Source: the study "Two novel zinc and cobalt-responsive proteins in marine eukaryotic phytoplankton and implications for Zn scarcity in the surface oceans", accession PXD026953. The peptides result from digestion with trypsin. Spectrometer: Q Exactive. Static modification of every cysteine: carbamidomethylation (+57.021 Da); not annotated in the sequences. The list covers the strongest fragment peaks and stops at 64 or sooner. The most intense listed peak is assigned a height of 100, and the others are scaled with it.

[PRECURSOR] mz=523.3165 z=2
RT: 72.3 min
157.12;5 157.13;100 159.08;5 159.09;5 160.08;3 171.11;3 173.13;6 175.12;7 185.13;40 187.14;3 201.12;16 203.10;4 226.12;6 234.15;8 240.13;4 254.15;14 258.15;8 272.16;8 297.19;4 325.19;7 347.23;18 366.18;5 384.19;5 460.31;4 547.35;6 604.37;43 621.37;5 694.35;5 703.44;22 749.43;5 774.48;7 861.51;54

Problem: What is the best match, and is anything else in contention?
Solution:
- AISAVGSILSK | 0.99

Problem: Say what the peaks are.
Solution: [(157.13, "a2"), (159.08, "internal SA"), (171.11, "internal AV"), (173.13, "internal IS-CO"), (185.13, "b2"), (201.12, "internal IS"), (234.15, "y2"), (240.13, "internal SAV-H2O"), (254.15, "b3-H2O"), (258.15, "internal SAV"), (272.16, "b3"), (325.19, "b4-H2O"), (347.23, "y3"), (547.35, "y5"), (604.37, "y6"), (703.44, "y7"), (774.48, "y8"), (861.51, "y9")]

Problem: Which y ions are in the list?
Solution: y2, y3, y5, y6, y7, y8 and y9.

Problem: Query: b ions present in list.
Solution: b2 and b3.